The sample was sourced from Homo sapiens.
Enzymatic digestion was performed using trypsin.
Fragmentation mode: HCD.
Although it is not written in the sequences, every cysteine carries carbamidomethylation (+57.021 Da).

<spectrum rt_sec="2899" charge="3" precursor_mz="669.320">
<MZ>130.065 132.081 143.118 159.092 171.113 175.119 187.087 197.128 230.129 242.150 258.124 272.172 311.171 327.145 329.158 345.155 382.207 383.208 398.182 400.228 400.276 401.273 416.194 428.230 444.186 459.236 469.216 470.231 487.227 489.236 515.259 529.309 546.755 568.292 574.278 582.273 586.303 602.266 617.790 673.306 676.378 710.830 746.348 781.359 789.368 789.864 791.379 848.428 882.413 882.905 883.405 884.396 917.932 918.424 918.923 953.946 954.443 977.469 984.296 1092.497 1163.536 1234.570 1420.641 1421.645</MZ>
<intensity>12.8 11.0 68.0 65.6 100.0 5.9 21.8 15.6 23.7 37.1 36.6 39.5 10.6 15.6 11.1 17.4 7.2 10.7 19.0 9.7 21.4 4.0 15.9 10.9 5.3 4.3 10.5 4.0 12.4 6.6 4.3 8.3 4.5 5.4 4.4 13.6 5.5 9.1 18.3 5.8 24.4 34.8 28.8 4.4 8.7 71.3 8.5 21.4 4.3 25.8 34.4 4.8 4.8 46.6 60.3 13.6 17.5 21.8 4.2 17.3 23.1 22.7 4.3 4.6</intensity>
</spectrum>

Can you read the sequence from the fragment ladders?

The neutral mass calculated from the precursor m/z 669.320 and charge 3+ is 2004.938 Da.

y series, read from the C-terminus, beginning at water plus a proton (19.018):
y1 175.119: +156.101 = R
y2 272.172: +97.053 = P
y4 529.309: +257.137 = maybe E + K, or R + T; order not shown
y5 676.378: +147.069 = F
y7 848.428: +172.050 = maybe D + G; order not shown
y8 977.469: +129.041 = perhaps E
y9 1092.497: +115.028 = D
y10 1163.536: +71.039 = A
y11 1234.570: +71.034 = A
y12 1420.641: +186.071 = W
Step from the final y ion to the whole peptide (MH+): 585.30 = an unresolved gap

The b ions, taken from the N-terminus, build up from a proton (1.007):
b2 171.113: +170.106 = maybe A + V, or G + L/I; order not shown
b3 242.150: +71.037 = A
b4 428.230: +186.080 = W
b5 515.259: +87.029 = S
b6 586.303: +71.044 = A

Result: [170.106]AWSAWAAD[129.041][172.050]F[257.137]PR, incomplete where a mass is shown.

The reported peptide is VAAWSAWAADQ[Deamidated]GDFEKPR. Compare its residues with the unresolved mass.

Gap 170.106 -> VA (170.106)
Gap 129.041 -> Q[Deamidated] (129.043)
Gap 172.050 -> GD (172.048)
Gap 257.137 -> EK (257.138)
Calculated mass 2004.933 Da; observed 2004.938 Da.

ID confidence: confident
What each peak is: 171.11 b2, 789.86 y14++, 143.12 a2, 159.09 Imm-W, 918.92 y16++ 13C, 918.42 y16++, 272.17 y2, 242.15 b3, 258.12 int AW, 710.83 y12++, 883.41 y15++ 13C, 746.35 y13++, 882.91 y15++, 676.38 y5, 230.13 int AW-CO, 1163.54 y10, 1234.57 y11, 977.47 y8, 848.43 y7, 617.79 y11++, 954.44 y17++ 13C, 345.16 int AWS, 1092.50 y9, 416.19 int AAWS, 327.15 int AWS-H2O, 582.27 y10++, 953.95 y17++, 428.23 b4, 529.31 y4, 489.24 y8++, 175.12 y1, 586.30 b6, 568.29 b6-H2O, 444.19 int WAAD, 1421.65 y12 13C, 546.76 y9++, 515.26 b5, 1420.64 y12